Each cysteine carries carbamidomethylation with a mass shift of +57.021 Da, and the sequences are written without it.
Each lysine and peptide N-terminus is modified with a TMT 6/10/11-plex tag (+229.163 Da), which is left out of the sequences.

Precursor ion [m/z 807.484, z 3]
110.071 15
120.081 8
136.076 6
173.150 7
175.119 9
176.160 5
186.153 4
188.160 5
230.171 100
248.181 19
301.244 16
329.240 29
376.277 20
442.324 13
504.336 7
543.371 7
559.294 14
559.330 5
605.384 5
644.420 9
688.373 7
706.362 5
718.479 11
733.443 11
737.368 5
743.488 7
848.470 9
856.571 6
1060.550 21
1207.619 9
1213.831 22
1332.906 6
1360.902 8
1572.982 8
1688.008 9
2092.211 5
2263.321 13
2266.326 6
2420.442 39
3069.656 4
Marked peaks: 376.28: y1; 504.34: y2; 605.38: y3; 733.44: y4; 848.47: y5; 1060.55: y7; 1207.62: y8; 2092.21: y14; 329.24: b1; 442.32: b2; 543.37: b3; 644.42: b4; 743.49: b5; 856.57: b6; 1213.83: b7; 1360.90: b8; 1572.98: b10; 1688.01: b11; 301.24: a1; 1332.91: a8; 2420.44: p; 120.08: immonium F; 230.17: cleaved tag
Call: VITTVLKFPDDQTQK (confidence 99%)
Elemental formula: C102[13C]12H189N22[15N]3O31
Share of listed intensity explained: 73%
Bonds covered: 13 of 14
Neutral mass: 2419.430 Da
Order not fixed by the main ion series: P9-D10

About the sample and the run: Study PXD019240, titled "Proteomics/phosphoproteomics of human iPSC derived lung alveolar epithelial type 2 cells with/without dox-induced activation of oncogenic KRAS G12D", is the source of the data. Sample source (organism): Homo sapiens. The sample: strain: iPSC line with NKX2-1 GFP and SFTPC tdTomato reporters; material: iPSC-derived alveolar epithelial type 2 cells; genotype: doxycycline-inducible KRAS G12D in AAVS1; extract: whole proteome; tmt mix: doxycycline vs vehicle. Proteolytic enzyme: trypsin. Acquired on Q Exactive HF-X. Note that fragments of known charge are reported as if singly charged.